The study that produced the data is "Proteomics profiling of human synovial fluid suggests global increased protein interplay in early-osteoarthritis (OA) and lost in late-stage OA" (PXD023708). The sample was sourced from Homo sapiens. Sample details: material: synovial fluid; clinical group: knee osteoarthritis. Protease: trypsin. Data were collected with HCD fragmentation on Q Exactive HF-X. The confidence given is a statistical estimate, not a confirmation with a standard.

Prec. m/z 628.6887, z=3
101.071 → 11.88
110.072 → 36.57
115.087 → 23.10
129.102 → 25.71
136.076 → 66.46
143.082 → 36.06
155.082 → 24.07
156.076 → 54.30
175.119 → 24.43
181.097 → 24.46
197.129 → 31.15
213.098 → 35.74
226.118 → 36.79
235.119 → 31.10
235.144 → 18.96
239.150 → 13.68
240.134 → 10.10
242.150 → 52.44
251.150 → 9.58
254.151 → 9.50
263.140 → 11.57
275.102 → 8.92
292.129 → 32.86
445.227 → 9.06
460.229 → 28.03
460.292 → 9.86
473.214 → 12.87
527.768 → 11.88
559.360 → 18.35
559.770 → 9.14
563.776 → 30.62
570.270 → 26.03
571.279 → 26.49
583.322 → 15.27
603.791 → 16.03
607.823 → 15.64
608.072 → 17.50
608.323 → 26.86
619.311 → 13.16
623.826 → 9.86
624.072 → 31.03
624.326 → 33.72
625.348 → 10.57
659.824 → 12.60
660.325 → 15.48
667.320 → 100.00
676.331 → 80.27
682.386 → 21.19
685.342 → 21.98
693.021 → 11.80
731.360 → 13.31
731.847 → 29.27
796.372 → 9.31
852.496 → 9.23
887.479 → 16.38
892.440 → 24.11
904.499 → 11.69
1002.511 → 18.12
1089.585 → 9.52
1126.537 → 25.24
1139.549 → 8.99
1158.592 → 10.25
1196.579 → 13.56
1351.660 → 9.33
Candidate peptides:
1) RPSEIVIGQC(cam)K(cam)VIATR [40%]
2) none of these [60%]
Neutral mass: 1883.044 Da
Fragment matches:
Q immonium 101.071
y1 175.119
y4 460.292
y5 559.360
b5 583.322
b6 682.386
b8 852.496
y7-17 887.479
y7 904.499
y9 1089.585